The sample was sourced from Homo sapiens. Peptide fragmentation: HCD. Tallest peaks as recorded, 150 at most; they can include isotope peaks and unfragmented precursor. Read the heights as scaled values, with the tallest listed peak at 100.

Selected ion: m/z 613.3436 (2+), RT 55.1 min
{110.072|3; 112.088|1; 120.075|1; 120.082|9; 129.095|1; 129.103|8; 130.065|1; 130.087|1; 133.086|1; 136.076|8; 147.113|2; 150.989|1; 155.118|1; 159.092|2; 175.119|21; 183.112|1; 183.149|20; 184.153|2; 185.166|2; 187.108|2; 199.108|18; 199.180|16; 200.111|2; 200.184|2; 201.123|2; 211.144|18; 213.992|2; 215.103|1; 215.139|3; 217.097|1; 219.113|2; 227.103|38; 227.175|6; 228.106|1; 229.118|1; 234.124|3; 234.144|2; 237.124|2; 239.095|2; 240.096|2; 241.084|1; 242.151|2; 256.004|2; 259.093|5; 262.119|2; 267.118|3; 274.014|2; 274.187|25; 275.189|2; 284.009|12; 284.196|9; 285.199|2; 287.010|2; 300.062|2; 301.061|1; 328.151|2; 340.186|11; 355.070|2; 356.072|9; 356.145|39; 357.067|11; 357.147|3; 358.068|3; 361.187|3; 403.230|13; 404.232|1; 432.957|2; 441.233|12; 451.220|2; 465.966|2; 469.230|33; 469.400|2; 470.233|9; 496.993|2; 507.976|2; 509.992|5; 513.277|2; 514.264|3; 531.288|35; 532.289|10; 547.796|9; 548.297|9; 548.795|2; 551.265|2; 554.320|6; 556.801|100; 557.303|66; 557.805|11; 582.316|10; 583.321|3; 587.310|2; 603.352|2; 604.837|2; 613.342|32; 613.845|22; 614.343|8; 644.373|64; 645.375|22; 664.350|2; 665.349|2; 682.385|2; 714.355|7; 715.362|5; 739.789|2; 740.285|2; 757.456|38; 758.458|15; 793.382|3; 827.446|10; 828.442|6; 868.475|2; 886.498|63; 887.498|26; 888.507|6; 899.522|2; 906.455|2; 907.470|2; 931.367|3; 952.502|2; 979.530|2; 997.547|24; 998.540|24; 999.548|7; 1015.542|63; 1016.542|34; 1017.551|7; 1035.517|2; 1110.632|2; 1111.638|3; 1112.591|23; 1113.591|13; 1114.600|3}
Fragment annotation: 175.119 -> y1 +R, 274.187 -> y2 +V, 403.230 -> y3 +E, 531.288 -> y4 +Q, 644.373 -> y5 +I, 757.456 -> y6 +I, 886.498 -> y7 +E, 1015.542 -> y8 +E, 1112.591 -> y9 +P, 556.801 -> y9++, 211.144 -> b2 +LP, 340.186 -> b3 +E, 469.230 -> b4 +E, 582.316 -> b5 +I, 952.502 -> b8 +IQE, 513.277 -> y4-H2O, 514.264 -> y4-NH3, 547.796 -> y9-H2O++, 451.220 -> b4-H2O, 183.149 -> a2, 441.233 -> a4, 554.320 -> a5, 613.342 -> precursor++, 199.108 -> internal PE-CO, 199.180 -> internal II-CO, 201.123 -> internal EV-CO, 227.103 -> internal PE, 227.175 -> internal II, 229.118 -> internal EV, 241.084 -> internal EE-H2O, 242.151 -> internal IQ, 259.093 -> internal EE, 356.145 -> internal PEE, 112.088 -> imm(R-NH3), 184.153 -> a2 M+1, 200.111 -> internal PE-CO M+1, 200.184 -> internal II-CO M+1, 228.106 -> internal PE M+1, 275.189 -> y2 M+1, 357.147 -> internal PEE M+1, 404.232 -> y3 M+1, 470.233 -> b4 M+1, 532.289 -> y4 M+1, 548.297 -> y9-H2O++ M+1, 548.795 -> y9-H2O++ M+2, 557.303 -> y9++ M+1, 557.805 -> y9++ M+2, 583.321 -> b5 M+1, 613.845 -> precursor++ M+1, 614.343 -> precursor++ M+2, 645.375 -> y5 M+1, 758.458 -> y6 M+1, 887.498 -> y7 M+1, 888.507 -> y7 M+2, 1016.542 -> y8 M+1, 1017.551 -> y8 M+2, 1113.591 -> y9 M+1, 1114.600 -> y9 M+2
Proposed sequence: LPEEIIQEVR
Probability: 0.99
Alternatives: none found
Chemical formula: C54H92N14O18
Mass error: +1.0 ppm
Explained intensity: 79%
Cleavages seen: 9 of 9